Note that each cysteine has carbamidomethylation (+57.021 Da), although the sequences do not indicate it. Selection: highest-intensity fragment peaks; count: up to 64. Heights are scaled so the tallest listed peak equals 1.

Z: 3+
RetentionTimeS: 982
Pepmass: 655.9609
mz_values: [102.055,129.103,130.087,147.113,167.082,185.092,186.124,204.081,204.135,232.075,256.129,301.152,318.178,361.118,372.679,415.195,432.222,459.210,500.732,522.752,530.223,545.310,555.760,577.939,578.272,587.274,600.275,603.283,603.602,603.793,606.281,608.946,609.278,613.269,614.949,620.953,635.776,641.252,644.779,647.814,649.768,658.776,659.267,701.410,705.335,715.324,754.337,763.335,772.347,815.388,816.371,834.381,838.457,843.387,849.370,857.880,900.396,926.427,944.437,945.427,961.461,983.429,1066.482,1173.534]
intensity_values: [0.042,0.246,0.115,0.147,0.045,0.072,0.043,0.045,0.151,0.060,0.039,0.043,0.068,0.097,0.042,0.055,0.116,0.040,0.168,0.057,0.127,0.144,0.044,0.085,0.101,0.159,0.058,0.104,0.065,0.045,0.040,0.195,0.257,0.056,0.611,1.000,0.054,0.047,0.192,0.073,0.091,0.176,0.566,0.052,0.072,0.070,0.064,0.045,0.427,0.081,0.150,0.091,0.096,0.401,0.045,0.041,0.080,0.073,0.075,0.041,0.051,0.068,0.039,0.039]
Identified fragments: nothing assigned
Proposed peptide: unassigned
Measured neutral mass: 1964.861 Da

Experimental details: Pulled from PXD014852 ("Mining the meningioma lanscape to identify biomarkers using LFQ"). Material from Homo sapiens was analysed. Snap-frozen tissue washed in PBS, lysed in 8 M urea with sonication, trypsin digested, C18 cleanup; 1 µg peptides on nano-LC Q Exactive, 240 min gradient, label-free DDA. Recorded for this sample: material: brain tumor tissue; clinical group: meningioma. The digesting enzyme was trypsin. The instrument in this experiment was Q Exactive; ions were fragmented by HCD.